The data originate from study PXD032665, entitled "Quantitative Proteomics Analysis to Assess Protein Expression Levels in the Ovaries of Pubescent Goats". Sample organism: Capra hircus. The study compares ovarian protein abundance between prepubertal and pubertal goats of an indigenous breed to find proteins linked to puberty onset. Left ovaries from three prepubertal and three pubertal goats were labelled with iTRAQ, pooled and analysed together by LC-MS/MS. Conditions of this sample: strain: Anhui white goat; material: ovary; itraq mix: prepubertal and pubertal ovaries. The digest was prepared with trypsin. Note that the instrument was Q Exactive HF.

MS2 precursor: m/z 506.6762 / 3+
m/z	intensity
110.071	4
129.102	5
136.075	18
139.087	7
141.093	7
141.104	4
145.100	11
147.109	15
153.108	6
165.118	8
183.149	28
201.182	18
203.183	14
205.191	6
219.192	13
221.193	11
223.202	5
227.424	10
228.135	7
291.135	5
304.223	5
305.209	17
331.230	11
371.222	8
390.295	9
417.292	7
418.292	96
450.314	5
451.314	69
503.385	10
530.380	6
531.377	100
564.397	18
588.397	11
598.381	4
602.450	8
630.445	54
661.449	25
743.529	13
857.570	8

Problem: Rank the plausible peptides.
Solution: {"(+304.21)-LLVLNPIK(+304.21)": 0.99}

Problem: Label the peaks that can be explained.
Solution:
y(1) 451.314
y(2) 564.397
y(3) 661.449
y(3)^2 331.230
b(1) 418.292
b(2) 531.377
b(3) 630.445
b(4) 743.529
b(5) 857.570
a(1) 390.295
a(2) 503.385
a(3) 602.450
cleaved tag 305.209

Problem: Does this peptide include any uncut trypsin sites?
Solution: No site was missed.